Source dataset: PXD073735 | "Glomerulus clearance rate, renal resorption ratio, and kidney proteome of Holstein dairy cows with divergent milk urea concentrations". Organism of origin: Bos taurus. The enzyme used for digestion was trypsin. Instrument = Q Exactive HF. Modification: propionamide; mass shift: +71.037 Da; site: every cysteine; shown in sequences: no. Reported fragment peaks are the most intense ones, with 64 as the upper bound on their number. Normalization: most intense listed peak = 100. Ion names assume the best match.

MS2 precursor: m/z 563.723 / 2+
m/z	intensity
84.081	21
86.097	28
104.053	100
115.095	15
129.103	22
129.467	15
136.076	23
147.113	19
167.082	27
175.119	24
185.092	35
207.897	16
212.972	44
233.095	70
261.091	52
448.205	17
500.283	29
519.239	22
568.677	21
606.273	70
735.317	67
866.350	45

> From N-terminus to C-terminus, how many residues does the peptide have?
Length: 9 residues.

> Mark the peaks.
147.113 -> y1 +K; 519.239 -> y4 +DQE; 606.273 -> y5 +S; 735.317 -> y6 +E; 866.350 -> y7 +M; 261.091 -> b2 +EM; 129.103 -> y1-H2O; 233.095 -> a2; 84.081 -> immonium K-NH3; 104.053 -> immonium M

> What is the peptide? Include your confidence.
1) EMMESDQEK (prob. 0.99)